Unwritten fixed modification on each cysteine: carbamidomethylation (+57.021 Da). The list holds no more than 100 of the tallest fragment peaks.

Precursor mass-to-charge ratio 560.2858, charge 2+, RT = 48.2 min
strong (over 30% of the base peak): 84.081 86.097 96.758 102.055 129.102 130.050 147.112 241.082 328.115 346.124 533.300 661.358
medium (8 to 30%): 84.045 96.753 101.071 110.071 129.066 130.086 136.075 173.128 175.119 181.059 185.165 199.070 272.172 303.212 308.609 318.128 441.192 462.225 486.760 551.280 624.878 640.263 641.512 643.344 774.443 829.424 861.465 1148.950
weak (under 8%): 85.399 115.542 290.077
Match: [Acetyl]-SESLQTERK
Assignment confidence: 99%
PTMs: acetylation on the N-terminus | Formula: C45H78N14O19 | Matched intensity: 71% | Bonds covered: 7 of 8 | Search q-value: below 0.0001 | Protein match: Acyl-coenzyme A oxidase (TRIADDRAFT_64114, B3S2B5) | Protein positions: 2-10
Annotation:
84.05 immonium E-H2O
84.08 immonium K-NH3
86.10 immonium L/I
101.07 immonium Q
102.06 a1
129.10 y1-H2O
130.05 b1
130.09 y1-NH3
147.11 y1
241.08 b2-H2O
303.21 y2
318.13 a3
328.12 b3-H2O
346.12 b3
441.19 b4-H2O
486.76 y8-H2O++
533.30 y4
551.28 prec-H2O++
643.34 y5-H2O
661.36 y5
774.44 y6
861.47 y7

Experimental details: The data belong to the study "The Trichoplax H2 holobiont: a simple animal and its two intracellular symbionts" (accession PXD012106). The sample was taken from Trichoplax sp. H2. Experimental condition: material: whole animals. Protease: trypsin. Which instrument and fragmentation? Q Exactive and HCD.